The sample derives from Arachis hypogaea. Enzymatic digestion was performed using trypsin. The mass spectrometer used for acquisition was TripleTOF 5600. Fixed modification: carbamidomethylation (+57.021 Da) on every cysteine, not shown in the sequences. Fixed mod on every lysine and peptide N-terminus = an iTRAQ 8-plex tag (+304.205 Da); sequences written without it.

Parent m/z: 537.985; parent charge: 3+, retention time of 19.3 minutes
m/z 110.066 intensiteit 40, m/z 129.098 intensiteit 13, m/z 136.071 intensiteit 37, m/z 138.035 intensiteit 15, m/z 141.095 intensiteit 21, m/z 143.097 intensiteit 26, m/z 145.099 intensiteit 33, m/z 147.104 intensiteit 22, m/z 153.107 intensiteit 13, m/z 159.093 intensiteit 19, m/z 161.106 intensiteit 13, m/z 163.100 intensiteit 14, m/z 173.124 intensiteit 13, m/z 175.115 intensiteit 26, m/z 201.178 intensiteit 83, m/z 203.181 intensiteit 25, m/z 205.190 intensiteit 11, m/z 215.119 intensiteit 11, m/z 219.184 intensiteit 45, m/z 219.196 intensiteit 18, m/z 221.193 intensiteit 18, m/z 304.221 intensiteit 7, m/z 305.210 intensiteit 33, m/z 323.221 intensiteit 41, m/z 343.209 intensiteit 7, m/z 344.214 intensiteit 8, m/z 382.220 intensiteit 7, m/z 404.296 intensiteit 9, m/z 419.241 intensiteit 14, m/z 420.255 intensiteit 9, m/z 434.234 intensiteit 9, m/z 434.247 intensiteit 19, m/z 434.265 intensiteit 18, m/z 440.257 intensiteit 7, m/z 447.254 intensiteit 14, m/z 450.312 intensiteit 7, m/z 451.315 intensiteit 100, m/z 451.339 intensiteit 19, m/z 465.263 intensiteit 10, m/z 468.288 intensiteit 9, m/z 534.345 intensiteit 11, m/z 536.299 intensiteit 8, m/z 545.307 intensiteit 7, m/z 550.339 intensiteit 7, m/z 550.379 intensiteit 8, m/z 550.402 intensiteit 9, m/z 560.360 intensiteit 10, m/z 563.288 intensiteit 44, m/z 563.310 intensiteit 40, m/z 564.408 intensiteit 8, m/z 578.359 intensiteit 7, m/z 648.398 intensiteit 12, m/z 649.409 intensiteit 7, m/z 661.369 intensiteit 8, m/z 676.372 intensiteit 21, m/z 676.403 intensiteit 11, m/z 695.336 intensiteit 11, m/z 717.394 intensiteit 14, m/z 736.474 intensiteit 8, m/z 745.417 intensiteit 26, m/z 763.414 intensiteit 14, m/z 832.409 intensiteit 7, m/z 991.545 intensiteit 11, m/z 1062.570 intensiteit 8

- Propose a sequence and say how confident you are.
  EELSLDAVK
Confidence: 0.99

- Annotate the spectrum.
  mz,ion
305.210,tag ion
434.247,b1
451.315,y1
550.379,y2
563.288,b2
648.398,a3
676.372,b3
745.417,b4-H2O
763.414,b4
991.545,b6
1062.570,b7

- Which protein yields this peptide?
  Helicase ATP-binding domain-containing protein (Ahy_B02g060670, A0A445AJ00), residues 364 to 372 (not unique: other genes encoding it, 2).

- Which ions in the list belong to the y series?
  y1 and y2.

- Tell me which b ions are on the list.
  b1, b2, b3, b4, b6 and b7.

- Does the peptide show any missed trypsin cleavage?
  Zero.